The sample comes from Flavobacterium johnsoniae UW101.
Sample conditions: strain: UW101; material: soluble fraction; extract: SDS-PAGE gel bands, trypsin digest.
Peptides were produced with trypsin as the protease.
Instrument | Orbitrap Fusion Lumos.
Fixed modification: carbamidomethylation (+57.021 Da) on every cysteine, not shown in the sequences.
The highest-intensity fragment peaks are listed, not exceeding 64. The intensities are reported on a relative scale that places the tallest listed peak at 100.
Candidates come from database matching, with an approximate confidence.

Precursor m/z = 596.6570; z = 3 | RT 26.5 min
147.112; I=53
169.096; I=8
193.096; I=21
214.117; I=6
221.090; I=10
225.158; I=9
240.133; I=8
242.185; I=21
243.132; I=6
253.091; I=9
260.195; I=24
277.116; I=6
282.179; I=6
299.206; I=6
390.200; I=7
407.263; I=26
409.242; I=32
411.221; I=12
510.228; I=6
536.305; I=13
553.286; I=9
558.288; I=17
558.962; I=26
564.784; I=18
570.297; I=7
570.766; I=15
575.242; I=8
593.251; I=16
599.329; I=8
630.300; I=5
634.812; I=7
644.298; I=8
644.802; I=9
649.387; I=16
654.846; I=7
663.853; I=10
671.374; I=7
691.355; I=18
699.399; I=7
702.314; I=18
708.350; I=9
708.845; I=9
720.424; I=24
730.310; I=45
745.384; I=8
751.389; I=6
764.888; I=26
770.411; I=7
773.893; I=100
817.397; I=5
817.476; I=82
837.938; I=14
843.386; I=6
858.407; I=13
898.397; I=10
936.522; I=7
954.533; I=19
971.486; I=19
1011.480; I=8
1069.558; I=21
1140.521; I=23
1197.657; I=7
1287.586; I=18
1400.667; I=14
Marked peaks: 147.112 is y1; 260.195 is y2; 221.090 is b2; 593.251 is b5; 730.310 is b6; 898.397 is b8; 1011.480 is b9; 1140.521 is b10; 570.766 is b10 2+; 1287.586 is b11; 644.298 is b11 2+; 1400.667 is b12; 764.888 is b13 2+; 242.185 is y2-H2O; 575.242 is b5-H2O; 193.096 is a2; 702.314 is a6; 282.179 is internal-PAI; 390.200 is internal-IEF; 411.221 is internal-PAIE; 510.228 is internal-EKDH; 558.288 is internal-PAIEF; 671.374 is internal-PAIEFL; 644.802 is b11 2+ iso1
Peptide matches: {"GYEKDHPAIEFLKLK": "99%"}
Modifications: none
Chemical formula: C84H130N20O23
Calculated mass: 1786.9618 Da
Mass error: -7.0 ppm
Intensity explained: 39%
Backbone bonds with an ion: 10 of 14
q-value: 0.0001
Protein: TIGR02453 family protein (Fjoh_0215, A5FNG1)
Protein's organism: Flavobacterium johnsoniae
Observed mass: 1786.949 Da
Order taken from the database: G1-Y2, E3-D5, P7-A8